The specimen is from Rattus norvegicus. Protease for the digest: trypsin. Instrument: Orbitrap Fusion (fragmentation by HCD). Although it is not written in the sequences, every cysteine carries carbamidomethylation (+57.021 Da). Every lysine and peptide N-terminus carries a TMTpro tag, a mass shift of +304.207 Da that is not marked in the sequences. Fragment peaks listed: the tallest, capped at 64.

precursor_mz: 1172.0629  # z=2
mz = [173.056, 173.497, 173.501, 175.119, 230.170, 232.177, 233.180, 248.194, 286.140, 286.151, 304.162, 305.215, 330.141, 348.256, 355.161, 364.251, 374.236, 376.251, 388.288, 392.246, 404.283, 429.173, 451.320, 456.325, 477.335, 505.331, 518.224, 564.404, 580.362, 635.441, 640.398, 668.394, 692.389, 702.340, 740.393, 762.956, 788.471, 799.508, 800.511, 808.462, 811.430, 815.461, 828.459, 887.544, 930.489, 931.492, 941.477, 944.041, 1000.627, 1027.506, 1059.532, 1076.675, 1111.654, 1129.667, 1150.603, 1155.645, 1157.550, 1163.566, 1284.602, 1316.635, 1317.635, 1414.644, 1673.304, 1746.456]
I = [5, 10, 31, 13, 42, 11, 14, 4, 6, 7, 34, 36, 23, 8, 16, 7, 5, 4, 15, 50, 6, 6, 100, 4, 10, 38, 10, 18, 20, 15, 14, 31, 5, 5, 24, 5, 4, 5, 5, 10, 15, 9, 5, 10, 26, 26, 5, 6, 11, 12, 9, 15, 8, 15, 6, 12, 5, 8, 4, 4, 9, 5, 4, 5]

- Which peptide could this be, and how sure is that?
  SLYFDEQESEACEK (confident, 99%)

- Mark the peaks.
  305.215 → whole tag
364.251 → a1+
392.246 → b1+
451.320 → y1+
477.335 → a2+
505.331 → b2+
580.362 → y2+
640.398 → a3+
668.394 → b3+
740.393 → y3+
811.430 → y4+
815.461 → b4+
930.489 → b5+
931.492 → b5+ iso1
1027.506 → y6+
1059.532 → b6+
1163.566 → prec-NH3++
1284.602 → y8+
1316.635 → b8+

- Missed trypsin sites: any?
  It has none.

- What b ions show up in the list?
  b1, b2, b3, b4, b5, b6 and b8.